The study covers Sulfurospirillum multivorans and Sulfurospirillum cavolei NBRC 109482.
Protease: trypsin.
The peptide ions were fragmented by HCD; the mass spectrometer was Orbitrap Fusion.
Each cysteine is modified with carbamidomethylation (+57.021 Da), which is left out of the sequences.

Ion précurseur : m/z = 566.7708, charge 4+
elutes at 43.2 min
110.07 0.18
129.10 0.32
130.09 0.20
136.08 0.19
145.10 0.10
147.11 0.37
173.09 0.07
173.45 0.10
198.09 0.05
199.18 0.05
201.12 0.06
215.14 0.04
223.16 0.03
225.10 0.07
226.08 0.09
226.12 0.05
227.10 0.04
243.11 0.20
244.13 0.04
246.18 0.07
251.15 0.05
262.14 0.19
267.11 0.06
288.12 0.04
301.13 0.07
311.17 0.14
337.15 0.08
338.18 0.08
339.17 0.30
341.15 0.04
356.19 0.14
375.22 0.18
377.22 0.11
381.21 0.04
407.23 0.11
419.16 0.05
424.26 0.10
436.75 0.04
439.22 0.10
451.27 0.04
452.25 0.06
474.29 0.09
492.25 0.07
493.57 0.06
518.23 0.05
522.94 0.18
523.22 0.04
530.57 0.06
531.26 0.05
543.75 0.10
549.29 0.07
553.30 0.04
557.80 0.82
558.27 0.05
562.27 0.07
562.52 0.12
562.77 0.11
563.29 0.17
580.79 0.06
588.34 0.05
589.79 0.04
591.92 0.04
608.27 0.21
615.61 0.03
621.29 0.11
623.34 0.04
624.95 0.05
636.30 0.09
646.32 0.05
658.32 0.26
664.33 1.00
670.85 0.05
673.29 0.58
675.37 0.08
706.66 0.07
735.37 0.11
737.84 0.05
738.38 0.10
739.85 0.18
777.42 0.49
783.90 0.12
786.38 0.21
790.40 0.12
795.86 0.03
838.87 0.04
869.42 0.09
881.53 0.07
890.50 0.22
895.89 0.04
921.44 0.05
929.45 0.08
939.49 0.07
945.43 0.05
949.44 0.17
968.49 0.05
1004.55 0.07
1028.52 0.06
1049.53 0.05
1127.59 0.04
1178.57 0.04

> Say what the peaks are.
147.11 [y1+], 262.14 [y2+], 375.22 [y3+], 474.29 [y4+], 588.34 [y5+], 675.37 [y6+], 790.40 [y7+], 1049.53 [y9+], 1178.57 [y10+], 589.79 [y10++], 658.32 [y11++], 439.22 [y11+++], 739.85 [y12++], 493.57 [y12+++], 531.26 [y13+++], 558.27 [b5+], 673.29 [b6+], 337.15 [b6++], 786.38 [b7+], 949.44 [b8+], 543.75 [b9++], 608.27 [b10++], 737.84 [b12++], 530.57 [b13+++], 838.87 [b14++], 895.89 [b15++], 945.43 [b16++], 706.66 [b18+++], 129.10 [y1-H2O+], 130.09 [y1-NH3+], 244.13 [y2-H2O+], 580.79 [y10-H2O++], 921.44 [a8+], 562.27 [precursor-H2O++++], 562.52 [precursor-NH3++++], 110.07 [Imm-H], 136.08 [Imm-Y], 562.77 [precursor-NH3++++ iso1]

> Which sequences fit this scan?
TREGNDLYHEMKDSNVLDK
Confidence: 99%

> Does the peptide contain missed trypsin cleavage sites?
2 skipped, after R2 and K12.

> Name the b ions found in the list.
b5, b6, b7, b8, b9, b10, b12, b13, b14, b15, b16 and b18.

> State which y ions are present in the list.
y1, y2, y3, y4, y5, y6, y7, y9, y10, y11, y12 and y13.

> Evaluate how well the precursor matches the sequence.
The m/z should be 566.7708 in theory, so the error is +0.1 ppm.